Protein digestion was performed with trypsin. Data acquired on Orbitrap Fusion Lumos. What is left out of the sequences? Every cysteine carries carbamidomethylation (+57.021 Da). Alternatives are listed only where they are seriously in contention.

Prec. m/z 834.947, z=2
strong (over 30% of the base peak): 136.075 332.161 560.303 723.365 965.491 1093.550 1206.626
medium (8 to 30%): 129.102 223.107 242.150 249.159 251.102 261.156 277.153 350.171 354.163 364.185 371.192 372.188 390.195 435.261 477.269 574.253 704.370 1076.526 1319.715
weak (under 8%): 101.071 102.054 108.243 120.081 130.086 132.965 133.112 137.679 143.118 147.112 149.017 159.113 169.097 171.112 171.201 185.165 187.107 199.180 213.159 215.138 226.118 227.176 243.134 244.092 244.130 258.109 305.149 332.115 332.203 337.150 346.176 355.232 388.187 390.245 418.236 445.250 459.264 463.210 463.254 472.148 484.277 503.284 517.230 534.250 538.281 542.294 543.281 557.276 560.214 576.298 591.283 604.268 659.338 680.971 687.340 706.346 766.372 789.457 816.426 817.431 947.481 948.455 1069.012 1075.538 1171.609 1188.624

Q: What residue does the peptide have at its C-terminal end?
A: Lysine, K.

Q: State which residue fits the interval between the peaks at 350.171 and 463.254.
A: Difference 113.083, in line with leucine or isoleucine (L/I) (residue mass 113.084).

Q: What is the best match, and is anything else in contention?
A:
  VSYLLQEIYGIENK	confident

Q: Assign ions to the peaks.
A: imm Q at 101.071, imm E at 102.054, y1-18 at 129.102, y1-17 at 130.086, imm Y at 136.075, internal GI-28 at 143.118, y1 at 147.112, a2 at 159.113, b2-18 at 169.097, internal GI at 171.112, b2 at 187.107, internal LL-28 at 199.180, internal EI-28 at 215.138, internal SY-28 at 223.107, internal LL at 227.176, internal LQ at 242.150, internal EI at 243.134, internal EN at 244.092, y2-17 at 244.130, internal YL-28 at 249.159, internal SY at 251.102, internal QE at 258.109, y2 at 261.156, internal YL at 277.153, b3-18 at 332.161, internal SYL-18 at 346.176, b3 at 350.171, internal LLQ at 355.232, internal SYL at 364.185, internal LQE at 371.192, y3-18 at 372.188, y3 at 390.195, a4 at 435.261, b4 at 463.254, internal SYLL at 477.269, internal LLQE at 484.277, y4 at 503.284, internal QEIY at 534.250, y5-18 at 542.294, y5-17 at 543.281, y5 at 560.303, y6-17 at 706.346, y6 at 723.365, y8-18 at 947.481, y8 at 965.491, y9-18 at 1075.538, y9-17 at 1076.526, y9 at 1093.550, y10-18 at 1188.624, y10 at 1206.626, y11 at 1319.715